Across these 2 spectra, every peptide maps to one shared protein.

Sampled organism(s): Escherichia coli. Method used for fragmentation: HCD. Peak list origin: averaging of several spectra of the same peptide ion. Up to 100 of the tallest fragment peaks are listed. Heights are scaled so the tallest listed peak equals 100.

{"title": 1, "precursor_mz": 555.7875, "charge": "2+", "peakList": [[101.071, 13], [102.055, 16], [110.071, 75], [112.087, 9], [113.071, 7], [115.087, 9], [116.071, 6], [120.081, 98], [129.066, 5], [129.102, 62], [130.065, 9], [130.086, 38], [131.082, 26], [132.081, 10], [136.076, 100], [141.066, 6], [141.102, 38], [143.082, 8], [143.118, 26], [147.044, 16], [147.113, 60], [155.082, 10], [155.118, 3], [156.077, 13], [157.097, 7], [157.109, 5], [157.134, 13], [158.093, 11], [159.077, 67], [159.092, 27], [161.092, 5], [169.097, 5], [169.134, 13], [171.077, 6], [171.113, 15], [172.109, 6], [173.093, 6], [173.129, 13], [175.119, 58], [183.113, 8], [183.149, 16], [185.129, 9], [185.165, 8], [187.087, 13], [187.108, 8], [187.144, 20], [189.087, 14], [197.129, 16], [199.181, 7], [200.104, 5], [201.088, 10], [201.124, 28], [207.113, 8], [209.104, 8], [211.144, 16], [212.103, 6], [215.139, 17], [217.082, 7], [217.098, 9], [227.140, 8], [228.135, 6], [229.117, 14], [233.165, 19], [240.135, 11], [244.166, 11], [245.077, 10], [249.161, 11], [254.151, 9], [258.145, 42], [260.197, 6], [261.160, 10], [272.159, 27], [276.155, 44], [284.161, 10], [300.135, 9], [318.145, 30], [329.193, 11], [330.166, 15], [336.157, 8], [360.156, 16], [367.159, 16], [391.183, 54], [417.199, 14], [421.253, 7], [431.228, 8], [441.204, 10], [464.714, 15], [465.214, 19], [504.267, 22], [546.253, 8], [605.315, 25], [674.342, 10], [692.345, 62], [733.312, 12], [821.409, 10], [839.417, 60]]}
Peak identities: 102.055 [imm. E], 120.081 [imm. F], 129.102 [y1-18], 130.086 [y1-17], 131.082 [a2], 141.066 [b2-18], 147.113 [y1], 159.077 [b2], 244.166 [a3], 254.151 [b3-18], 258.145 [y2-18], 272.159 [b3], 276.155 [y2], 318.145 [int(FST-18)], 330.166 [int(TID)], 336.157 [int(FST)], 391.183 [y3], 417.199 [int(STID)], 504.267 [y4], 605.315 [y5], 674.342 [y6-18], 692.345 [y6], 821.409 [y7-18], 839.417 [y7]
Best candidate: TGLFSTIDEK
P(correct): 0.99

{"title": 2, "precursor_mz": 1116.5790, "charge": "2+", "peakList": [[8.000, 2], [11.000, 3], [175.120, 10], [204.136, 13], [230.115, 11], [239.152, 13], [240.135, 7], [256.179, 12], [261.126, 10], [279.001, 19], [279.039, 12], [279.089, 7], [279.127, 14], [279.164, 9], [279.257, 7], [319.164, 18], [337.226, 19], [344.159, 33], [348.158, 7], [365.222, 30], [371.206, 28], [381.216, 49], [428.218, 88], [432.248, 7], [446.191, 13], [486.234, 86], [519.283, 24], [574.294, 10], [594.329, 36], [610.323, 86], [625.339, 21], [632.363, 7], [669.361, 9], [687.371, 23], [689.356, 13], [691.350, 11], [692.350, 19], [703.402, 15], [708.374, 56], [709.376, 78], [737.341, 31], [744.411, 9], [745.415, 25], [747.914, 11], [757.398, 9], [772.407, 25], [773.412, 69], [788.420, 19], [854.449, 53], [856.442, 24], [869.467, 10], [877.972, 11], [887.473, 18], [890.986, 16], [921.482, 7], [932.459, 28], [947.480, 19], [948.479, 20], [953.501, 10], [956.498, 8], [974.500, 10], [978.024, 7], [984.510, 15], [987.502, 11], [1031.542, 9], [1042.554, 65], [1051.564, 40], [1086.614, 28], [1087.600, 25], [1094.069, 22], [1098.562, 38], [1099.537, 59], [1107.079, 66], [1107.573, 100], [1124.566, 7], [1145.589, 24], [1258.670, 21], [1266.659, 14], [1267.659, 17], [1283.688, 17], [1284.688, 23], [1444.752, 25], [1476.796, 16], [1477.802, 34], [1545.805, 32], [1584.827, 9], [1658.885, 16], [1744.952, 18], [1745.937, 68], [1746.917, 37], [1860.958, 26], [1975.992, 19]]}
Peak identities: 204.136 [y2], 319.164 [y3], 432.248 [y4], 446.191 [b4], 519.283 [y5], 632.363 [y6], 669.361 [b6-18], 687.371 [b6], 703.402 [y7], 788.420 [b7], 956.498 [b8-18], 974.500 [b8], 1031.542 [y10], 1107.573 [precursor-18^2], 1145.589 [y11], 1258.670 [y12], 1444.752 [y13], 1545.805 [y14], 1658.885 [y15]
Best candidate: TSQEKLTWLNVNDALSIDGK
P(correct): 0.99

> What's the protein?
Inhibitor of vertebrate lysozyme (ivy, P0AD59).

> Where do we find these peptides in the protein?
TGLFSTIDEK (107-116), TSQEKLTWLNVNDALSIDGK (117-136).

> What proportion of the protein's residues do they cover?
They cover 19% of the protein, 30 of its 157 residues.